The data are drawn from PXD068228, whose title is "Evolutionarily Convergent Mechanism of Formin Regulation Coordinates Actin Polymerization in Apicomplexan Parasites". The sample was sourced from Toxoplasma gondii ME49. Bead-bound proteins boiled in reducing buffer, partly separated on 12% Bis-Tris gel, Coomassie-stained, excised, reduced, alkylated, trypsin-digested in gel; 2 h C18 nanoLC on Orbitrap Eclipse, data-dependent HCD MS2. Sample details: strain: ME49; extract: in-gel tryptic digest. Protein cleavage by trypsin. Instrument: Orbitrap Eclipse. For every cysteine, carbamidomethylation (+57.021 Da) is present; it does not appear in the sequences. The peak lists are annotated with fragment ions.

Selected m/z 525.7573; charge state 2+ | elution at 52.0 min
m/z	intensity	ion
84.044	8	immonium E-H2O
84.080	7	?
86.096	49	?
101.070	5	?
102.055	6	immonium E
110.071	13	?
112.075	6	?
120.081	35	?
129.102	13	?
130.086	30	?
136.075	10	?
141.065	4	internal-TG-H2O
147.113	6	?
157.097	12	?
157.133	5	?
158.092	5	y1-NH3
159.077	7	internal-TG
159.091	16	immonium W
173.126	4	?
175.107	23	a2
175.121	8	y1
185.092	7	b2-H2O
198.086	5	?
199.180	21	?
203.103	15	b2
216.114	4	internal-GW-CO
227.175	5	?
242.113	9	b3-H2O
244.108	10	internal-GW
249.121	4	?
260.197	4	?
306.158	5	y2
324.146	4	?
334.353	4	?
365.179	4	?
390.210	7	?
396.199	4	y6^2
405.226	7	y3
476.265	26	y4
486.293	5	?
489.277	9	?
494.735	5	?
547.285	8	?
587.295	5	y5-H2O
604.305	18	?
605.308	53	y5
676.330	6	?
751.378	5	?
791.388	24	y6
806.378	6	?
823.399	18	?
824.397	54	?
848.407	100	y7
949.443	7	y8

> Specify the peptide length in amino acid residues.
Length: 9 residues.

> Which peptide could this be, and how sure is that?
1) TTGWEAVMR (very strong)